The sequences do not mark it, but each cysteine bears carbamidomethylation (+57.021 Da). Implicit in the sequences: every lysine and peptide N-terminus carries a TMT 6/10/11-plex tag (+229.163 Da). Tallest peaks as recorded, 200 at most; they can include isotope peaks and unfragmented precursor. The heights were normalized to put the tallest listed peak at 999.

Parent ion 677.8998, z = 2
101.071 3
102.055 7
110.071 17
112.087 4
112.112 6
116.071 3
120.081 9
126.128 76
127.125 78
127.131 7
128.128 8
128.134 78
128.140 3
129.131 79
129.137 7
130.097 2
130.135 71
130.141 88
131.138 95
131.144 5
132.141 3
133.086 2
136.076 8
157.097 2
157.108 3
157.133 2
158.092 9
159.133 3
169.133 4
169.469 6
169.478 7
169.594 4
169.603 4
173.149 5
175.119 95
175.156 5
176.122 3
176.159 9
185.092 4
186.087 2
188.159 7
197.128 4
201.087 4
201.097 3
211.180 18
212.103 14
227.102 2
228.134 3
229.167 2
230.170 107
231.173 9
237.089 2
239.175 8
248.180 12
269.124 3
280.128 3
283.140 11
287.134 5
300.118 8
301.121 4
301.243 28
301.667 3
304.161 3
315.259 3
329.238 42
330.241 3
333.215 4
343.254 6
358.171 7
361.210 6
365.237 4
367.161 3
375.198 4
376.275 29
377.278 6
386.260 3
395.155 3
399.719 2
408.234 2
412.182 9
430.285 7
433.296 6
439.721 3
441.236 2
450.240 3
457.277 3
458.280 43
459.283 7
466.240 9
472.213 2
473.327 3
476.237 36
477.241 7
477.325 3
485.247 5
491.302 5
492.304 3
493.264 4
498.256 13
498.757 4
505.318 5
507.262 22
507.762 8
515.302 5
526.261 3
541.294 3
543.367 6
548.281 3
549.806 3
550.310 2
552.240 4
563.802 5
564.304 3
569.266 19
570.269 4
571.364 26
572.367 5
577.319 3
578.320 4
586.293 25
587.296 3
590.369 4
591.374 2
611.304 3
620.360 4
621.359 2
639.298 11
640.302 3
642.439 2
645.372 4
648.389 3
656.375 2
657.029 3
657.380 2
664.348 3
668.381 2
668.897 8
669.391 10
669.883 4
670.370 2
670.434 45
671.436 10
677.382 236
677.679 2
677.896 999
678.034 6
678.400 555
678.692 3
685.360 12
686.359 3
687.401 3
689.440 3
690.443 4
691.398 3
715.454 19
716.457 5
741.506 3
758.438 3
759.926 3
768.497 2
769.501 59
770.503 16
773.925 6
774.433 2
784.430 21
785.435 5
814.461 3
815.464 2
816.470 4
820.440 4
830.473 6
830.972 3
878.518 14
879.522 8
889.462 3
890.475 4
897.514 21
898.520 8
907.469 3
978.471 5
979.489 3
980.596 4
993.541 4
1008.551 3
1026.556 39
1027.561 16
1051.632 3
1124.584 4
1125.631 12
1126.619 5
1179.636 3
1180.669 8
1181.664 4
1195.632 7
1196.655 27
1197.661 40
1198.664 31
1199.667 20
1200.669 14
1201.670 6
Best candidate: VEIVVPNAER (confident, 99%)
Modified residues: only the fixed ones
Formula: C57[13C]4H104N15[15N]O18
Calculated monoisotopic mass: 1353.7819 Da
Mass error: +2.3 ppm
Bond coverage: 8 of 9
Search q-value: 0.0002
Measured neutral mass: 1353.785 Da
Peak identities: 677.896 -> precursor++, 678.400 -> precursor++ M+1, 230.170 -> intact tag, 131.138 -> tag reporter, 175.119 -> y1, 130.141 -> tag reporter, 129.131 -> tag reporter, 128.134 -> tag reporter, 127.125 -> tag reporter, 126.128 -> tag reporter, 130.135 -> tag reporter, 769.501 -> b5, 670.434 -> b4, 458.280 -> b2, 329.238 -> b1, 1026.556 -> y9, 301.243 -> a1, 571.364 -> b3, 586.293 -> y5, 784.430 -> y7, 897.514 -> y8, 569.266 -> y5-NH3, 1027.561 -> y9 M+1, 770.503 -> b5 M+1, 212.103 -> internal PN, 685.360 -> y6, 283.140 -> internal PNA, 671.436 -> b4 M+1, 412.182 -> internal PNAE, 158.092 -> y1-NH3, 231.173 -> intact tag M+1, 898.520 -> y8 M+1, 128.128 -> tag reporter, 1180.669 -> b9, 668.897 -> precursor-H2O++, 102.055 -> imm. E, 127.131 -> tag reporter, 430.285 -> a2, 129.137 -> tag reporter, 358.171 -> y3-NH3, 459.283 -> b2 M+1, 543.367 -> a3, 785.435 -> y7 M+1, 572.367 -> b3 M+1, 287.134 -> y2-NH3, 131.144 -> tag reporter, 112.087 -> imm. R-NH3, 197.128 -> internal VP, 980.596 -> b7, 1181.664 -> b9 M+1, 570.269 -> y5-NH3 M+1, 169.133 -> internal VP-CO, 375.198 -> y3, 201.087 -> internal AE, 1051.632 -> b8, 304.161 -> y2, 176.122 -> y1 M+1, 1008.551 -> y9-H2O, 132.141 -> tag reporter M+1, 157.108 -> y1-H2O, 741.506 -> a5, 330.241 -> b1 M+1, 128.140 -> tag reporter, 686.359 -> y6 M+1, 587.296 -> y5 M+1, 642.439 -> a4, 472.213 -> y4-NH3, 186.087 -> internal NA
Probable co-eluting peptide: MDYPLEK, 2+, precursor 677.38. Ions: 376.275 -> y1, 476.237 -> b2, 505.318 -> y2, 639.298 -> b3, 715.454 -> y4, 878.518 -> y5, 993.541 -> y6

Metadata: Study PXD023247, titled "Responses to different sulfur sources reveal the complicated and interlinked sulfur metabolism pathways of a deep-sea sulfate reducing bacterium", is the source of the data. Sample: Oceanidesulfovibrio marinus. Recorded for this sample: run type: fraction series; strain: CS1; material: cells. Digested with trypsin. Spectra were recorded on Q Exactive Plus using HCD fragmentation.